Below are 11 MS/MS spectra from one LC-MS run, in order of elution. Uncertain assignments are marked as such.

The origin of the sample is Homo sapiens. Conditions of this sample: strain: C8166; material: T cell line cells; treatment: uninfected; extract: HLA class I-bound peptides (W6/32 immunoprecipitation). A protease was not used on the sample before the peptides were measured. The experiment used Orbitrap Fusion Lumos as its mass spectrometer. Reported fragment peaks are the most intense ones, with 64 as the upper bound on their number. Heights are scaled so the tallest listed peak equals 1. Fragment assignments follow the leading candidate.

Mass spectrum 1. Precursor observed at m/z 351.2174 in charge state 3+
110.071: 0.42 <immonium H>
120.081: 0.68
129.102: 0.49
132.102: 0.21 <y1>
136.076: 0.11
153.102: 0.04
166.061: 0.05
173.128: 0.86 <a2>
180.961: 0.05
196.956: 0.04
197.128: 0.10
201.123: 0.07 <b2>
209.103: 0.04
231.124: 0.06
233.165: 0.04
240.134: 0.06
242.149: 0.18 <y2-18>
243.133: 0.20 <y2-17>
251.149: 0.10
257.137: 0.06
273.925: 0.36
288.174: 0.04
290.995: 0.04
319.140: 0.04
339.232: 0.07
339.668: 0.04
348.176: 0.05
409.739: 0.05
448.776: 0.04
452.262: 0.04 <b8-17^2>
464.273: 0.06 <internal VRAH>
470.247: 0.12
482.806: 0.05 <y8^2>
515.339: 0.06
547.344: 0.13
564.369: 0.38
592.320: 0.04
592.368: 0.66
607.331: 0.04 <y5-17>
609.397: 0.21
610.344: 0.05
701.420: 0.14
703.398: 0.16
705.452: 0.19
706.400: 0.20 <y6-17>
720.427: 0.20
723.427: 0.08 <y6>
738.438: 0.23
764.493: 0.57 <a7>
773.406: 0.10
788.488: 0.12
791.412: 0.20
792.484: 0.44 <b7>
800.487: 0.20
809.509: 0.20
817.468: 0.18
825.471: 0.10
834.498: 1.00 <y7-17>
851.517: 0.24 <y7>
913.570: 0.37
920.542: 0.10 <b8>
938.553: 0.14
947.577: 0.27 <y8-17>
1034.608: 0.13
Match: SLKVRAHQL, highly likely, 95%
Monoisotopic mass: 1050.6298 Da; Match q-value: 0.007

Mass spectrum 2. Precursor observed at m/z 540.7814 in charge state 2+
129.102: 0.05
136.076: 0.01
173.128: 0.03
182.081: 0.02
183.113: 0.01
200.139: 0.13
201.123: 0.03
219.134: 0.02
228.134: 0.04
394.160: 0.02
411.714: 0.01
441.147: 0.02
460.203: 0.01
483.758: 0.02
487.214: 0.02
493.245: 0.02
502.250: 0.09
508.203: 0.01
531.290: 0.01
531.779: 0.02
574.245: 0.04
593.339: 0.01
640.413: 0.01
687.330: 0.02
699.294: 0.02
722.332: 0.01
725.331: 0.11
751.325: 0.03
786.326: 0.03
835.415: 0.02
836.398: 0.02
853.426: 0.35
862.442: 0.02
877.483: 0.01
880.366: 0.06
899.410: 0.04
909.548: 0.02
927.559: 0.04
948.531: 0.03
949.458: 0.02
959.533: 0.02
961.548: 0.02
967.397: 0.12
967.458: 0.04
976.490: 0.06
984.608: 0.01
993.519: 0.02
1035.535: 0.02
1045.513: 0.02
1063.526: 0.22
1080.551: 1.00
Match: unassigned
A peptide near this m/z would explain some peaks: ISEDKNPDY/2 at m/z 540.75, with y1 182.08 | b2 201.12 | y3 394.16 | y4 508.20 | b6 687.33 | y6 751.33 | y7 880.37 | b8 899.41 | y8 967.40

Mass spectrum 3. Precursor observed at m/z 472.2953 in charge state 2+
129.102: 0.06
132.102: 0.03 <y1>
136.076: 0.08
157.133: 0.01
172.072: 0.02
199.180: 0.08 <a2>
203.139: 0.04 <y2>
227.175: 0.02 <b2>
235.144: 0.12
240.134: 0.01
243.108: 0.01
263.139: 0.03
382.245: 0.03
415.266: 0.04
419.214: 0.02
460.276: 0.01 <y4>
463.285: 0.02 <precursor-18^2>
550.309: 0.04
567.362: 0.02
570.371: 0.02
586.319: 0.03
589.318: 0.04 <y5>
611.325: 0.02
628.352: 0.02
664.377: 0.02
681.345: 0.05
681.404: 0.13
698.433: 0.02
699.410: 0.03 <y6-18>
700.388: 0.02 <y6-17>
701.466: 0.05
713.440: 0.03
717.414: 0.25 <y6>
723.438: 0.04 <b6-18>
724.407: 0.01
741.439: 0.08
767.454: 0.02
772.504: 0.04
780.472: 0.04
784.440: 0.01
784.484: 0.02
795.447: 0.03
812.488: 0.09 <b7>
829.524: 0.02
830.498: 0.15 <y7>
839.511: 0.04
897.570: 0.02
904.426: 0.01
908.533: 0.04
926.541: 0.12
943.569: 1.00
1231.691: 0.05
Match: LIKEKEAL, about even, 60%; alternatively LLKEKEAL, about even, 40%
I/L variants: identical fragment masses.
Apparently also in the isolation window: YVNGKHIL/2 at m/z 472.27, with b2 263.14 | y3 382.25 | y5 567.36 | y6 681.40 | y7 780.47

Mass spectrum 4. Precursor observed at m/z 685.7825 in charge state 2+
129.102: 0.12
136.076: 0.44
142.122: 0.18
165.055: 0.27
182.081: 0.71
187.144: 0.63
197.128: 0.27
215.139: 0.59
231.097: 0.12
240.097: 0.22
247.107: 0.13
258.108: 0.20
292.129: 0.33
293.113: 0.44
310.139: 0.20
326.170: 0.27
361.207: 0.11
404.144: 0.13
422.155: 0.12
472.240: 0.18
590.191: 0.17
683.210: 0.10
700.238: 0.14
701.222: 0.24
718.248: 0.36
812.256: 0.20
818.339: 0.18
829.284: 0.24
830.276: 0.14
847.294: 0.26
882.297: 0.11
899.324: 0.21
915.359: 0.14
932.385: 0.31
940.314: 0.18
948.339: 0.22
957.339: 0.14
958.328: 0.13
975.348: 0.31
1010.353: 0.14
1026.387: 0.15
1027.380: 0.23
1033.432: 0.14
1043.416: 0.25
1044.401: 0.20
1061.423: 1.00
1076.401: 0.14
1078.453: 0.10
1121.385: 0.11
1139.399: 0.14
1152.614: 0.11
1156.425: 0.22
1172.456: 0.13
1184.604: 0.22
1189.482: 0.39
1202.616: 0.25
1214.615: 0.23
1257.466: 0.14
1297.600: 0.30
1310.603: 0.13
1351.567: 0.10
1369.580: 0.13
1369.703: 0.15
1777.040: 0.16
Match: unidentified

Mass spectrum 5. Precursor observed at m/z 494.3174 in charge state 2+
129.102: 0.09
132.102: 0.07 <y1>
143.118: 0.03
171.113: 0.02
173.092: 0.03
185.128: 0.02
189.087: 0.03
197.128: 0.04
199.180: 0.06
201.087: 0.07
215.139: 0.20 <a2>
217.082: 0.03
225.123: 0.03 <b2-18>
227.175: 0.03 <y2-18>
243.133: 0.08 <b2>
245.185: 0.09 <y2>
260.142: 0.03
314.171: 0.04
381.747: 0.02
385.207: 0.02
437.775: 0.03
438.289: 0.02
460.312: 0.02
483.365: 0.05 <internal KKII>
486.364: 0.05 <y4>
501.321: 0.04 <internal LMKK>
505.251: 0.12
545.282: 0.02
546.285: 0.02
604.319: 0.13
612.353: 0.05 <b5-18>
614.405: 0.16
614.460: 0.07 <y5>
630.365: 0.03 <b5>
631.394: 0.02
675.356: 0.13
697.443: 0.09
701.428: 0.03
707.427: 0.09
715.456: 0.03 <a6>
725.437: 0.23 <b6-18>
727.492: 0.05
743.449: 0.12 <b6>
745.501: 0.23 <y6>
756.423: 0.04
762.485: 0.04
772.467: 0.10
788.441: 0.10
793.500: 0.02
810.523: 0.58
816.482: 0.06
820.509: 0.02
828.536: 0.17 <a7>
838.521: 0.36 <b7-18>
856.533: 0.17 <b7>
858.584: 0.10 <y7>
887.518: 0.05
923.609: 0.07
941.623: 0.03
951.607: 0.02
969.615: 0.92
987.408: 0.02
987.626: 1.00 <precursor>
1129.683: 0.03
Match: ELMKKIIL, almost certain, 99%
Monoisotopic mass: 986.6198 Da; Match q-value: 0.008

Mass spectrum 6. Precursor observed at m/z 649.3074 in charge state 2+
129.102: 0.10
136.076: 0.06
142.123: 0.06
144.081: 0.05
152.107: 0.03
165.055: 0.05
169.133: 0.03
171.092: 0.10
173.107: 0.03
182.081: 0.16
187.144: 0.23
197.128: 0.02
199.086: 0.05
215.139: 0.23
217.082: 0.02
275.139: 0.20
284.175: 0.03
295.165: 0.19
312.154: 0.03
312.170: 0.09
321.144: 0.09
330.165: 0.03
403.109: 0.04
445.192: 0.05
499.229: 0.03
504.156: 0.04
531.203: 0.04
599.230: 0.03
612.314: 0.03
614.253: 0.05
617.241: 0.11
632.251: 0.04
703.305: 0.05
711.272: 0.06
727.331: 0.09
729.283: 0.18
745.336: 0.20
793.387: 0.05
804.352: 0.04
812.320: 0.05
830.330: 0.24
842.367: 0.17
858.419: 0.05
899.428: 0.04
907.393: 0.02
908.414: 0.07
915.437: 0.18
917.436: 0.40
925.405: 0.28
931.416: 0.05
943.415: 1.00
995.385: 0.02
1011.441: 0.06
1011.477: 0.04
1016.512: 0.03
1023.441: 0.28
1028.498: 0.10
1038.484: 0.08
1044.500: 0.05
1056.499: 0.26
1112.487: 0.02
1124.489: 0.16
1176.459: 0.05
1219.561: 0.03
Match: no peptide assigned

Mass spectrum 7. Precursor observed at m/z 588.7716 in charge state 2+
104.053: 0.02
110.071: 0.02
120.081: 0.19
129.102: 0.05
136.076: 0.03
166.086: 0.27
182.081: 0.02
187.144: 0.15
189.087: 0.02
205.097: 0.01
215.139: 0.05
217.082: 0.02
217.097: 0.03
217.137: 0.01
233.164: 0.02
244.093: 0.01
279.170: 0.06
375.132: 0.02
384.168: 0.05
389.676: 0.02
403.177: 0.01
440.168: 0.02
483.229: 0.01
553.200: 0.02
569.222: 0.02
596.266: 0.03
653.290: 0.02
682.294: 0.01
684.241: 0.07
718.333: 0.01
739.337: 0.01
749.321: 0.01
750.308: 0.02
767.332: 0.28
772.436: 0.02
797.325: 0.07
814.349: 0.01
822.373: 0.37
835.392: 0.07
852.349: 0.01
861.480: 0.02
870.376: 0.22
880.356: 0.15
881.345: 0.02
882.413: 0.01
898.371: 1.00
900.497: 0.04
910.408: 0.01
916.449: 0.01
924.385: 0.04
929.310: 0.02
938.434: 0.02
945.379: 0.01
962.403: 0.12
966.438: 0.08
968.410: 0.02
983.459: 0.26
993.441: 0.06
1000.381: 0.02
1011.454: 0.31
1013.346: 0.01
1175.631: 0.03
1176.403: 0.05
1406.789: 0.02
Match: unidentified

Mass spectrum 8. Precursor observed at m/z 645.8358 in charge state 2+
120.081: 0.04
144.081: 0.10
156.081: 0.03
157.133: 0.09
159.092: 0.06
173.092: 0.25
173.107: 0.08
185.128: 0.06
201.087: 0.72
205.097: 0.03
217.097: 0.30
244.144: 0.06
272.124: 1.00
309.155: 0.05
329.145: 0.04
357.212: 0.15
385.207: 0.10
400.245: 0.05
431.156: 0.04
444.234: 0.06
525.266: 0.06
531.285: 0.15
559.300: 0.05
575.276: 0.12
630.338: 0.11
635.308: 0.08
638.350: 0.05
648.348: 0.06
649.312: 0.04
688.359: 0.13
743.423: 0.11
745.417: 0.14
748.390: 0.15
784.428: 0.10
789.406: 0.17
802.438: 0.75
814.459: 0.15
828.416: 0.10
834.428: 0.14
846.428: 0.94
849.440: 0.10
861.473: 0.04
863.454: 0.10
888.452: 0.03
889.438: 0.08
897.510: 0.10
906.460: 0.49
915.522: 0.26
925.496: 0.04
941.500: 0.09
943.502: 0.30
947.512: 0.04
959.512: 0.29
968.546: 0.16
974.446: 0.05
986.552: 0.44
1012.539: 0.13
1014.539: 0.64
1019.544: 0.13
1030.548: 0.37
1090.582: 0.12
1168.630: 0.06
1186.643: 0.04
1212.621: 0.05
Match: none found

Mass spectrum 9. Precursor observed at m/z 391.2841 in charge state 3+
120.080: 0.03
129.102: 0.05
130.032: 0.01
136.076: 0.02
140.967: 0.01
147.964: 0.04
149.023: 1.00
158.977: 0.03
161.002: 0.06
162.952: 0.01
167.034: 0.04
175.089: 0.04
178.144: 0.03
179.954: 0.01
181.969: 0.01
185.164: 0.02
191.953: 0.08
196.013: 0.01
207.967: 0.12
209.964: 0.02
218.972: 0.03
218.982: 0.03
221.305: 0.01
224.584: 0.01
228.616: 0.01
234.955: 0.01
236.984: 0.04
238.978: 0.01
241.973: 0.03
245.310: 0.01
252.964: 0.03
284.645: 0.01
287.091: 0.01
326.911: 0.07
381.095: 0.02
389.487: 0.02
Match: no peptide assigned

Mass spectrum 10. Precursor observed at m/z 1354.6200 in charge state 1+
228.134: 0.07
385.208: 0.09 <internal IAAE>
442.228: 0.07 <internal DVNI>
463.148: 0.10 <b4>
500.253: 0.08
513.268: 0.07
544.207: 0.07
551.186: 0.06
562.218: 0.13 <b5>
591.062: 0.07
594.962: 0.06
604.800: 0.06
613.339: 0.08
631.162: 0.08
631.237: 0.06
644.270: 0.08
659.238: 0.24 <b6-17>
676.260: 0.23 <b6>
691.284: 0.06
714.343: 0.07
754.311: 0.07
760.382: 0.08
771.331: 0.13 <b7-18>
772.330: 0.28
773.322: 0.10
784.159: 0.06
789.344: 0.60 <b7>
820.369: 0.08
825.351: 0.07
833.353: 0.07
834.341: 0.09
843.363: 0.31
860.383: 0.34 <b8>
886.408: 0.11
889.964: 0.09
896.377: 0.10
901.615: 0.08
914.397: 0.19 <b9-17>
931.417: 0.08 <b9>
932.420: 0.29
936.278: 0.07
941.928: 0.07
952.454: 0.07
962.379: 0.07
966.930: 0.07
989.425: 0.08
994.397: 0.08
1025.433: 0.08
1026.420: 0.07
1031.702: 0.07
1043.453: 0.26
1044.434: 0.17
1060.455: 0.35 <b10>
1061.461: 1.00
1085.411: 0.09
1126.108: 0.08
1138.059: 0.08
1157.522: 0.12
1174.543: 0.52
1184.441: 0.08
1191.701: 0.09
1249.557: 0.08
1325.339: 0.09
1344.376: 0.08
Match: SMEDVNIAAELY, highly likely, 95%
Monoisotopic mass: 1353.6122 Da; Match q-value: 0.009

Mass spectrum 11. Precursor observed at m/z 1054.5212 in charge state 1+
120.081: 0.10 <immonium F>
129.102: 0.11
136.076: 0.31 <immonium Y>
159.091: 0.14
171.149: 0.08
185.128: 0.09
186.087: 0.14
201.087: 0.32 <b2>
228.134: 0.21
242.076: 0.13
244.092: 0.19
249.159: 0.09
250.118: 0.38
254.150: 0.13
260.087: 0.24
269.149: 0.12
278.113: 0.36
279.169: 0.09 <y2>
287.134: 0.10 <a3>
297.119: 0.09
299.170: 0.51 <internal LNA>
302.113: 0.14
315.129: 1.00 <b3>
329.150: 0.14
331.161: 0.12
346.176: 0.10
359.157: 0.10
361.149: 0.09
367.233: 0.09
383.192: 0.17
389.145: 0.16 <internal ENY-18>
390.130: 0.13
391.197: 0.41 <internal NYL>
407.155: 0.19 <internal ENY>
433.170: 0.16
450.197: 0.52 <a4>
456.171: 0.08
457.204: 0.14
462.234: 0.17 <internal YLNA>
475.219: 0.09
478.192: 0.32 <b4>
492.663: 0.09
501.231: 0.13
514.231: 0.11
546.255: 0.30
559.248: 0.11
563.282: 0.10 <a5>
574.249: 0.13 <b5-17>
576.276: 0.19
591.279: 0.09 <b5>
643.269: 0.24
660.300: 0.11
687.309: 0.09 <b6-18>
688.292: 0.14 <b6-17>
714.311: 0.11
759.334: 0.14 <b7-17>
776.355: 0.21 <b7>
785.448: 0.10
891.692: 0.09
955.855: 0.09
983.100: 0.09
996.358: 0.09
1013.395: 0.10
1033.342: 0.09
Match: AENYLNALF, highly likely, 90%
Monoisotopic mass: 1053.5131 Da; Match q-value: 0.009